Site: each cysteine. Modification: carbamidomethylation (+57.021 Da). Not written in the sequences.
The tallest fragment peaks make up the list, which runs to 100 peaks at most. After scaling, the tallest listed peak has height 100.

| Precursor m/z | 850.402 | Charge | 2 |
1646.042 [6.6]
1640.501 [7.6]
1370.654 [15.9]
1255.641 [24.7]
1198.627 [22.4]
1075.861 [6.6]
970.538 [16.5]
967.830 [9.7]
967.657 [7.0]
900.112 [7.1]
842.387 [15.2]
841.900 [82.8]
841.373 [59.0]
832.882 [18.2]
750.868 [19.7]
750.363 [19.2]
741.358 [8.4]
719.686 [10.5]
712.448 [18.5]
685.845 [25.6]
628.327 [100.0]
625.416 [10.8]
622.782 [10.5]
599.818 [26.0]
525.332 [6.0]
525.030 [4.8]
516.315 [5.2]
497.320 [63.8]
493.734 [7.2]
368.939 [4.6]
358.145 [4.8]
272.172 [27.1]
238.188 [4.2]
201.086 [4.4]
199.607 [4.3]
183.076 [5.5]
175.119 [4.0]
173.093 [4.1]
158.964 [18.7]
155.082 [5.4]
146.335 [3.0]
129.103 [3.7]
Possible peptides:
* EAEDGPMEESKPKPR (99%)
Mods: none | Bonds covered: 10 of 14 | From protein: Troponin T, cardiac muscle (TNNT2, P45379) | Position in protein: 64-78 | Measured neutral mass: 1698.789 Da
Matched peaks: {"175.119": "y1 +R", "272.172": "y2 +P", "497.320": "y4 +PK", "625.416": "y5 +K", "712.448": "y6 +S", "970.538": "y8 +EE", "1198.627": "y10 +PM", "599.818": "y10++", "1255.641": "y11 +G", "628.327": "y11++", "685.845": "y12++ +D", "750.363": "y13++ +E", "201.086": "b2 +EA", "741.358": "y13-H2O++", "183.076": "b2-H2O", "173.093": "a2", "155.082": "internal GP", "358.145": "internal PME", "750.868": "y13++ isotope"}

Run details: The biological source of the sample is Homo sapiens. Digestion: trypsin. Fragmented by HCD.